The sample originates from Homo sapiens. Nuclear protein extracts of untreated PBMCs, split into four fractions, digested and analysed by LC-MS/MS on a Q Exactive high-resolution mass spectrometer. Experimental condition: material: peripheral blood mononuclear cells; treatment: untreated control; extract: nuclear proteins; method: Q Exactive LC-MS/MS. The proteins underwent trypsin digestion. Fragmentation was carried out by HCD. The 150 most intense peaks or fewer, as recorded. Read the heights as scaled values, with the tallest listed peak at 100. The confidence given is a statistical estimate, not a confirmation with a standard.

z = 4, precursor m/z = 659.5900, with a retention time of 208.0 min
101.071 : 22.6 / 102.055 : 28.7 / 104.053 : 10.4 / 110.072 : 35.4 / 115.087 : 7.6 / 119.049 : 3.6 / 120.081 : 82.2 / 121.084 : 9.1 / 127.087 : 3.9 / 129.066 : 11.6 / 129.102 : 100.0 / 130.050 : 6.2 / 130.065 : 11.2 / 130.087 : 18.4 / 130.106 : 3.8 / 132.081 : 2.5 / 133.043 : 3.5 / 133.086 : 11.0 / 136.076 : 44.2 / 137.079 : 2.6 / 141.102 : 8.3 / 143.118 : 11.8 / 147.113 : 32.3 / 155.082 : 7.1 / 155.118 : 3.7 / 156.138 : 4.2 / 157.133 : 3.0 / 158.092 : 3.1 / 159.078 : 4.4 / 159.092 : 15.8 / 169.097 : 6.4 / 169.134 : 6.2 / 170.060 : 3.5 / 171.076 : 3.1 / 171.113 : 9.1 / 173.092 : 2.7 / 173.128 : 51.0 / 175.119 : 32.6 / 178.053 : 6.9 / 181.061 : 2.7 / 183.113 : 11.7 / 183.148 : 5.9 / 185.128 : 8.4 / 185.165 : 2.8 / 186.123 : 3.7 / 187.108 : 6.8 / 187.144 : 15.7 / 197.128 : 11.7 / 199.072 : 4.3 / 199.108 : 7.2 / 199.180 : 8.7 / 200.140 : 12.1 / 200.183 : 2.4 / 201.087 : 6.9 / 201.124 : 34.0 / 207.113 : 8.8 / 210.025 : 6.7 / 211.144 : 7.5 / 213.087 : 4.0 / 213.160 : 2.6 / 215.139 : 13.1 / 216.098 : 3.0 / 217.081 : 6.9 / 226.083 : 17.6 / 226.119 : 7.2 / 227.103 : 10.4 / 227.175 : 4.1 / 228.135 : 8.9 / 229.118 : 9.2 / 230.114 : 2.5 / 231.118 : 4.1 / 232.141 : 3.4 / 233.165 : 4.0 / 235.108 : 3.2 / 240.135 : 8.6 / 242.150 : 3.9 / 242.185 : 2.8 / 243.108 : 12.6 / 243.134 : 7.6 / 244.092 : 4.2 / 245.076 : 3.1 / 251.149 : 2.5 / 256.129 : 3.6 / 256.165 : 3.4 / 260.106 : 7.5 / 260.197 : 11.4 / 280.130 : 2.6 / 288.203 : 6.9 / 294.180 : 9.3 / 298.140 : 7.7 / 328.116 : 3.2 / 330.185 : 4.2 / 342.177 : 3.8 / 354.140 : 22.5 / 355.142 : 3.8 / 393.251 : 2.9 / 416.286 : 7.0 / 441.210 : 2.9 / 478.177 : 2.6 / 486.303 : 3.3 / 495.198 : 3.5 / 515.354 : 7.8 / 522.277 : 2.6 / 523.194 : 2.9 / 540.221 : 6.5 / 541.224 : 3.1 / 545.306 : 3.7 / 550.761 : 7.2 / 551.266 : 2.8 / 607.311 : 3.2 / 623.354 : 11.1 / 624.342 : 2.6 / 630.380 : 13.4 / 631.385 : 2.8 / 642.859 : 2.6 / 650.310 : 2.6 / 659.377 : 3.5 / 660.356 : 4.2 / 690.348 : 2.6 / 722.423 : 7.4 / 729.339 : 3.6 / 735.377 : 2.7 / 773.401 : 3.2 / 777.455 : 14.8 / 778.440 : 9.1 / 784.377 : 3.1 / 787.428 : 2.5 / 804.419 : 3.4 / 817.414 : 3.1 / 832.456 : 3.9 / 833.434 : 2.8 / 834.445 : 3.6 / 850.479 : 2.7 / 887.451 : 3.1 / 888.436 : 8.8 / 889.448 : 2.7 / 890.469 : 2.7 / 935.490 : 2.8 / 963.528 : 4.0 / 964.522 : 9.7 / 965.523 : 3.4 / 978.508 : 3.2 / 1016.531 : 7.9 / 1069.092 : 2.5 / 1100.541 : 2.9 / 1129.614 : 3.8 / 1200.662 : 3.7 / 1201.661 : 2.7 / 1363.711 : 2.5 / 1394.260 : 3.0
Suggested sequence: KSSKNPEEAELEDTLNQVMVVFK
Match probability: 90%
PTMs: none
Molecular formula: C114H187N29O40S
Error: +3.7 ppm
Bond coverage: 11 of 22
Protein: Cullin-1 (CUL1, Q13616)
Measured neutral mass: 2634.331 Da
Interpreted peaks: 101.071 (imm(Q)), 102.055 (imm(E)), 104.053 (imm(M)), 120.081 (imm(F)), 121.084 (imm(F) iso1), 129.102 (y1-H2O), 130.087 (y1-NH3), 147.113 (y1), 197.128 (y3^2), 199.108 (b2-NH3), 294.180 (y2), 393.251 (y3), 545.306 (b5), 550.761 (b10^2), 551.266 (b10^2 iso1), 607.311 (b11^2), 623.354 (y5), 624.342 (b6-H2O), 722.423 (y6), 729.339 (b13^2), 850.479 (y7), 964.522 (y8), 965.523 (y8 iso1)